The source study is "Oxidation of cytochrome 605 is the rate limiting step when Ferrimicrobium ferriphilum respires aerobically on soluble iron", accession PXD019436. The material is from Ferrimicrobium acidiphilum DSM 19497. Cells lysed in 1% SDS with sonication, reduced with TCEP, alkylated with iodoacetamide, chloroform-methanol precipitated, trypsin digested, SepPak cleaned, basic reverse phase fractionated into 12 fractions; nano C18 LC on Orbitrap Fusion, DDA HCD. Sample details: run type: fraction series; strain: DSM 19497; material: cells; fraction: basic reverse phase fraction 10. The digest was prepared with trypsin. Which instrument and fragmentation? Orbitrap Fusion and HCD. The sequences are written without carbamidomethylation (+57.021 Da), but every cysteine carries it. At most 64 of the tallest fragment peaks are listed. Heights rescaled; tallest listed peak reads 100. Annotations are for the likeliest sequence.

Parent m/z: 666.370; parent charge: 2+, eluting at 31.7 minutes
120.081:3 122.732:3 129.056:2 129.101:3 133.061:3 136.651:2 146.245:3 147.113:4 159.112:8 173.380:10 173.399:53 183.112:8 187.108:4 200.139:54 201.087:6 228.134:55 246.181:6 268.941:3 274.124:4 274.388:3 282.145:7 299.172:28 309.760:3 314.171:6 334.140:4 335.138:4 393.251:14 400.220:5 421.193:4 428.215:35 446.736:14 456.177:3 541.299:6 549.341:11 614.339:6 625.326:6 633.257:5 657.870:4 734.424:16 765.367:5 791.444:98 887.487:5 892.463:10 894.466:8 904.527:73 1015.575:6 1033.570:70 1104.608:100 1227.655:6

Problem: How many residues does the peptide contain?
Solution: 13 residues in total.

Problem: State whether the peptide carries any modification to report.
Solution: No reportable modification.

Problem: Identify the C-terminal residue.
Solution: Lysine [K].

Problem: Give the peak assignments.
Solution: 147.113: y_1, 246.181: y_2, 393.251: y_3, 549.341: y_5, 734.424: y_7, 791.444: y_8, 904.527: y_9, 1033.570: y_10, 1104.608: y_11, 228.134: b_2, 299.172: b_3, 428.215: b_4, 541.299: b_5, 129.101: y_1-H2O, 282.145: b_3-NH3, 200.139: a_2, 400.220: a_4, 201.087: AE internal, 314.171: LAE internal, 120.081: imm F

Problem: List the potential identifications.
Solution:
#1 NLAEIGGQGVFVK	99%

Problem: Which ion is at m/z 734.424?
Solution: The signal at m/z 734.424 corresponds to y_7, namely the last 7 residues (GQGVFVK), charge 1+.

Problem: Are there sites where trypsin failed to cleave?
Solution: Missed sites: 0.

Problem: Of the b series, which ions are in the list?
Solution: b2, b3, b4 and b5.

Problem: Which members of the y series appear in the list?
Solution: y1, y2, y3, y5, y7, y8, y9, y10 and y11.